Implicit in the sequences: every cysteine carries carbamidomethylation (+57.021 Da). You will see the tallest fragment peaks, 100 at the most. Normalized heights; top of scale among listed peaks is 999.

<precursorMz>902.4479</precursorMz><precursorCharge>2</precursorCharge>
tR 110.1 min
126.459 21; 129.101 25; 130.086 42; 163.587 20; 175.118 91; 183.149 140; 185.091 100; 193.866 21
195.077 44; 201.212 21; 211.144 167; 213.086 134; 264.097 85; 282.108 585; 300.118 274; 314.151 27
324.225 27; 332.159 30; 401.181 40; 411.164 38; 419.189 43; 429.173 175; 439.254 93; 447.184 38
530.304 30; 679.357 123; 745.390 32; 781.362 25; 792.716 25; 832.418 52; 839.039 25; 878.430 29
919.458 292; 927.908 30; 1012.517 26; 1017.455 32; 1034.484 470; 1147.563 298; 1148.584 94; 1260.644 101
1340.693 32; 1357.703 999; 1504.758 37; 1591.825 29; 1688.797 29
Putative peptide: DPSFPLIDSSSQNQIR - 99%
Modified residues: none
Calculated mass: 1802.8799 Da
Precursor error: +0.8 ppm
Share of listed intensity explained: 88%
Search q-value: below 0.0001
Protein: Putative RNA polymerase II subunit B1 CTD phosphatase Rpap2 (Rpap2, Q8VC34)
Protein positions: 492-507
Measured neutral mass: 1802.881 Da
Peak labels:
175.12 → y1
183.15 → PL-28 internal
185.09 → a2
195.08 → b2-18
211.14 → PL internal
213.09 → b2
282.11 → b3-18
300.12 → b3
314.15 → PSF-18 internal
324.23 → PLI internal
332.16 → PSF internal
419.19 → a4
429.17 → b4-18
439.25 → PLID internal
447.18 → b4
530.30 → y4
679.36 → y12(2+)
745.39 → y6
832.42 → y7
919.46 → y8
1017.46 → y9-17
1034.48 → y9
1147.56 → y10
1260.64 → y11
1340.69 → y12-17
1357.70 → y12
1504.76 → y13
1591.83 → y14

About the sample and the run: This one is from Mus musculus. Sample conditions: strain: Pkd1 flox/flox; Pax8rtTA; TetOCre; material: primary kidney cell culture; extract: anti-Anks3 immunoprecipitate, 75 kDa gel band. Proteolytic enzyme: trypsin. Instrument used: Q Exactive Plus.